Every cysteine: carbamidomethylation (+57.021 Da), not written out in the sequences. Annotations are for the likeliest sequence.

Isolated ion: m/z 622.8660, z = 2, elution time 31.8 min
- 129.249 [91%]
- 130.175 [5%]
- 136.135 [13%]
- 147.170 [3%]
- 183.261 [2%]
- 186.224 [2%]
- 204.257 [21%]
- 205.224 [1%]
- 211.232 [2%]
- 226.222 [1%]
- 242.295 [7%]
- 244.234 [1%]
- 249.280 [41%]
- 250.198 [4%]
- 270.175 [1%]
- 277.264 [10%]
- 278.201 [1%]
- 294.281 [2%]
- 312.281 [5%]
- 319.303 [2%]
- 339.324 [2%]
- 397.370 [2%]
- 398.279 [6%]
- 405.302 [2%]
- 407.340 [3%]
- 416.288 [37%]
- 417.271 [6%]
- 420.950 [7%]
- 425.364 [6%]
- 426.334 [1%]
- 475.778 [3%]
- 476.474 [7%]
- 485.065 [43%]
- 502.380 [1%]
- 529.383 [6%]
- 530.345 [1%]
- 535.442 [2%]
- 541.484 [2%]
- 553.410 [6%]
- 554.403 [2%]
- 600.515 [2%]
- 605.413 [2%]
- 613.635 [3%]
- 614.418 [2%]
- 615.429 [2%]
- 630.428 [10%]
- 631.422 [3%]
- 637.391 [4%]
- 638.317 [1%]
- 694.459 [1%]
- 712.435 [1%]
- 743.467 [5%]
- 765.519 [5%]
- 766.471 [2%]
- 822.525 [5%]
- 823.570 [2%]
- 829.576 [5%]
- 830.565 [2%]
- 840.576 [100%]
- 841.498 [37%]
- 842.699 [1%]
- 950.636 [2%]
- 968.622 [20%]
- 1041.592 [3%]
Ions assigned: 1041.592 -> b9, 475.778 -> y9-H2O^2
Call: YIKPITLPDGK
Match probability: 60%
Other contenders: anything else (40%)
Neutral mass: 1243.717 Da

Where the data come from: Fragmentation | HCD. These are synthetic peptides, not a digest.